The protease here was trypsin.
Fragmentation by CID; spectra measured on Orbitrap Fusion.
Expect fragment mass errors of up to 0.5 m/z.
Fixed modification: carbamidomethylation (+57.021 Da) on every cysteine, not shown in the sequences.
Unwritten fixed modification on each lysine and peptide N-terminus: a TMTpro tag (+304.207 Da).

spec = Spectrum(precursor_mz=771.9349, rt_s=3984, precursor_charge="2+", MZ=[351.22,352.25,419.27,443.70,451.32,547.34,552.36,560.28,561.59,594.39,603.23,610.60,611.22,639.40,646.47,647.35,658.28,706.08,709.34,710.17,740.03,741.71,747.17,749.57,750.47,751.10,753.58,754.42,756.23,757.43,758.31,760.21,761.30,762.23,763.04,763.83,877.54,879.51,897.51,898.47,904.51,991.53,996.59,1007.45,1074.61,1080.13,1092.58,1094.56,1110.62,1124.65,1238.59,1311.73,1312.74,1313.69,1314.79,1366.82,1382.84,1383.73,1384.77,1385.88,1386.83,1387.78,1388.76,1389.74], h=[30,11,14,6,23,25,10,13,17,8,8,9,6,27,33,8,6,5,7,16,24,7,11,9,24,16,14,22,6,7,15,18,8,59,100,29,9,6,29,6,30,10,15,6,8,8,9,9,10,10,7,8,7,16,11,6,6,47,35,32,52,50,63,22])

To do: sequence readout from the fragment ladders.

The precursor at m/z 771.9349 with charge 2+ has a neutral mass of 1541.855 Da.

We read the y series from the C-terminus, starting from water plus a proton (19.018):
y1 451.32: +432.30 = K(+304.21)
y2 552.36: +101.04 = T
y3 639.40: +87.04 = S
y5 897.51: +258.11 = perhaps E + E
y6 996.59: +99.08 = V
y7 1124.65: +128.06 = Q
Mass difference, last y ion to MH+: 418.21 = N with the terminal +304.21

b-ion ladder, read starting at the N-terminus, from a single proton (1.007):
b1 419.27: +418.26 = N with the terminal +304.21
b2 547.34: +128.07 = Q
b3 646.47: +99.13 = V
b5 904.51: +258.04 = perhaps E + E
b6 991.53: +87.02 = S
b7 1092.58: +101.05 = T
Going from the last b ion to the whole peptide (MH+ minus water): 432.27 = K(+304.21)

Result: NQV(258.04 Da)STK, incomplete where a mass is shown.

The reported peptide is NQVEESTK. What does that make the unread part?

EE accounts for the 258.04 gap (calc. 258.085).
Total: 1541.855 Da calculated, 1541.855 Da from the precursor.

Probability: 99%
Annotation: precursor-18^2 at 763.04, b3 at 646.47, b5 at 904.51, y5 at 897.51, y3 at 639.40, b2 at 547.34, y4-18 at 750.47, y1 at 451.32, y6 at 996.59, b1 at 419.27, b6 at 991.53, y2 at 552.36, y7 at 1124.65, b7 at 1092.58, b3 iso1 at 647.35, b7-18 at 1074.61, b4-18 at 757.43, y5-18 at 879.51, y5 iso1 at 898.47